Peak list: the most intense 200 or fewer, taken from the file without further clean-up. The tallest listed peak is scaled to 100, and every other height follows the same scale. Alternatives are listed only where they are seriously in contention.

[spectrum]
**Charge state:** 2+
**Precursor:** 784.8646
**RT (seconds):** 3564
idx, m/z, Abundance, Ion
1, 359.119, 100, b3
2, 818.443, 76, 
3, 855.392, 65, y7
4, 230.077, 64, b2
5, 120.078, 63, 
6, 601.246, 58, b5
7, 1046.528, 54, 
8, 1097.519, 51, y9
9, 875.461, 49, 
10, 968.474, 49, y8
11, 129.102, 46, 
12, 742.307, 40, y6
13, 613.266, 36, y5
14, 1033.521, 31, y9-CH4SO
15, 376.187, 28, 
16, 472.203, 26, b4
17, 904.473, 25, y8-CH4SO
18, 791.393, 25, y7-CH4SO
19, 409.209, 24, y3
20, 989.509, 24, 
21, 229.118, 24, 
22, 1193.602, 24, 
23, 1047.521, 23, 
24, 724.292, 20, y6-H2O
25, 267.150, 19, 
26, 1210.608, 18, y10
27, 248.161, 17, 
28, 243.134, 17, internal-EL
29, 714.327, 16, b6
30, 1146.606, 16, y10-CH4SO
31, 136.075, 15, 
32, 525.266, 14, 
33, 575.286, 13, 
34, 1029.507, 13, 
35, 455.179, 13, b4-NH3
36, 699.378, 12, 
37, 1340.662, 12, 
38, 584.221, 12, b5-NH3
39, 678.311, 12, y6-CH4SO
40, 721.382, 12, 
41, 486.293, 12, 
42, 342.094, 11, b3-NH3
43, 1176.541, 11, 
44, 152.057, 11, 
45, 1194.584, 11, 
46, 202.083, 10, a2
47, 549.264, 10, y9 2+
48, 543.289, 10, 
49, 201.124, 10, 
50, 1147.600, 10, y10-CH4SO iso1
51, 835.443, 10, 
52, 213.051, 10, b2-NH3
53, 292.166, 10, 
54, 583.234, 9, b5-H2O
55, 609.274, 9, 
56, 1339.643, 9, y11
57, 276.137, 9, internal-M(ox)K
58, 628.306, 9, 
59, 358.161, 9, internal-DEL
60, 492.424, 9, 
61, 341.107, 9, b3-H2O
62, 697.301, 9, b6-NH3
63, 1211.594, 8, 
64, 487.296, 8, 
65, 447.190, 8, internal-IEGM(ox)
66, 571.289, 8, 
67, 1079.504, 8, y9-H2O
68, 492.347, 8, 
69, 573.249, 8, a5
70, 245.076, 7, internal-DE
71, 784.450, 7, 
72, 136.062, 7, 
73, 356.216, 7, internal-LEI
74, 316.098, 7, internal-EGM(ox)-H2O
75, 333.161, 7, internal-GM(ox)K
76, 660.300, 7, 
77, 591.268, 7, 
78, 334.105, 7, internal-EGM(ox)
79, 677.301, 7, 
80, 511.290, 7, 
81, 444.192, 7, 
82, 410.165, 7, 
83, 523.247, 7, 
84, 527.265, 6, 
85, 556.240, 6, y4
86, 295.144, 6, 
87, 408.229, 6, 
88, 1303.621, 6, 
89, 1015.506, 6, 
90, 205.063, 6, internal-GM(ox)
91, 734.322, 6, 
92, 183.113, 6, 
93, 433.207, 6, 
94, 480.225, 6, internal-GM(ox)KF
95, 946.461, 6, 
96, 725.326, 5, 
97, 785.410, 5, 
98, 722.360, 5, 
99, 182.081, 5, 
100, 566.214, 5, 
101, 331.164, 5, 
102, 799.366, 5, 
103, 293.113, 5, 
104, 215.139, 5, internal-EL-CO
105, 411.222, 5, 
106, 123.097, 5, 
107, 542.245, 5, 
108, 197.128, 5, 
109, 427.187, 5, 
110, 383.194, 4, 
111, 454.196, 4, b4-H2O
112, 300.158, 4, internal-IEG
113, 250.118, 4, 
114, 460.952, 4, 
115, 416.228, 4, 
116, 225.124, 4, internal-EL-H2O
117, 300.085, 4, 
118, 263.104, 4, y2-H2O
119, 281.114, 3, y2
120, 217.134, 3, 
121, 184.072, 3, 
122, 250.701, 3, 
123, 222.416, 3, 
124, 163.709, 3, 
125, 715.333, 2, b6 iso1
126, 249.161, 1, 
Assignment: NDELEIIEGM(ox)KFD, 0.99
Elemental formula: C67H105N15O26S
Monoisotopic mass: 1567.7076 Da
Precursor mass error: +4.5 ppm
Explained intensity: 51%
Backbone bonds with an ion: 10 of 12
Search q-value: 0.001
Source protein: 60 kDa heat shock protein, mitochondrial (HSPD1, P10809)
Residues: 208-220
Neutral mass: 1567.715 Da
Residues the ladder does not order: N1-D2, F12-D13

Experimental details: The sample material stems from Homo sapiens. The sample: strain: C1R.B*35:01; material: B-lymphoblastoid cells; genotype: transfected with HLA-B*35:01; treatment: uninfected; extract: HLA class I peptides immunopurified with W6/32 antibody; fraction: pool 5. The peptides were analyzed without enzymatic digestion. Acquisition was done on Q Exactive.